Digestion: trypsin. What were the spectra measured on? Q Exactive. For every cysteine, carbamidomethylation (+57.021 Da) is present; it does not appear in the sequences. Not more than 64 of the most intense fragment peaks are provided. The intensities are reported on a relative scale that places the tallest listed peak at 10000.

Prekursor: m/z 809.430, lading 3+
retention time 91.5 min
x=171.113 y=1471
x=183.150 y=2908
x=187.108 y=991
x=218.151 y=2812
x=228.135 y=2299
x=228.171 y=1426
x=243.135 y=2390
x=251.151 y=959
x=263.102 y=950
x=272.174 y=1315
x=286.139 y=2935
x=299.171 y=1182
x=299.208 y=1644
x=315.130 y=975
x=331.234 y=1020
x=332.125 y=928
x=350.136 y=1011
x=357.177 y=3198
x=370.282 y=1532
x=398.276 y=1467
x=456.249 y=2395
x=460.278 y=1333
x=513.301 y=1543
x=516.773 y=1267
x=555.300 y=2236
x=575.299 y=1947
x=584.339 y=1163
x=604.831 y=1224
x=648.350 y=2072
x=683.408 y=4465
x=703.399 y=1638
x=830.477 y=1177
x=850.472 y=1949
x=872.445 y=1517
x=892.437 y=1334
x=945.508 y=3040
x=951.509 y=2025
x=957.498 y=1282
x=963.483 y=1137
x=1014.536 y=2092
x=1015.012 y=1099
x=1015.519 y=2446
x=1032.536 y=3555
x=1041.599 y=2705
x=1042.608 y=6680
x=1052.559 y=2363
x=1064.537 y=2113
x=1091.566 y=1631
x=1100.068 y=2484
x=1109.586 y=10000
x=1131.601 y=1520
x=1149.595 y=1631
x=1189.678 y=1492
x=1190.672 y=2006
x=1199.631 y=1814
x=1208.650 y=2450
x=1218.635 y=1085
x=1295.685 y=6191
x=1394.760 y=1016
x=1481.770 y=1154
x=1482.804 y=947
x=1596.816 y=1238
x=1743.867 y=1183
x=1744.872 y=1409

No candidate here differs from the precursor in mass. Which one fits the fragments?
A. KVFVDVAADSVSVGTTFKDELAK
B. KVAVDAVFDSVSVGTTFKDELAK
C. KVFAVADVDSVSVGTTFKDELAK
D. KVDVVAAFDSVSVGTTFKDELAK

The peptide is KVAVDAVFDSVSVGTTFKDELAK (B). b and y ions with a match: 26 for A, 36 for B, 26 for C and 29 for D.

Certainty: 99%
Fragment annotation: y10+ = 1109.586, y12+ = 1295.685, b7+ = 683.408, b10+ = 1032.536, internal-AVDA = 357.177, b9+ = 945.508, internal-AVD = 286.139, y2+ = 218.151, y21++ = 1100.068, y11+ = 1208.650, b10-NH3+ = 1015.519, internal-EL = 243.135, y9+ = 1052.559, y10++ = 555.300, y20++ = 1064.537, b10-H2O+ = 1014.536, y12++ = 648.350, y8+ = 951.509, y7+ = 850.472, y5+ = 575.299, b3+ = 299.208, y6+ = 703.399, y10-H2O+ = 1091.566, y22++ = 1149.595, b5+ = 513.301, a4+ = 370.282, b11+ = 1131.601, y16++ = 872.445, internal-VA = 171.113, b4+ = 398.276, b2+ = 228.171, y16+ isotope = 1744.872, y4+ = 460.278, y18++ = 957.498, b10++ = 516.773, y15+ = 1596.816, y11++ = 604.831, y16+ = 1743.867, b8+ = 830.477, b6+ = 584.339, y14+ = 1481.770, y19++ = 1015.012, b12+ = 1218.635, y3+ = 331.234, y13+ = 1394.760, internal-FDS = 350.136, internal-SV = 187.108, internal-FD = 263.102, internal-FDS-H2O = 332.125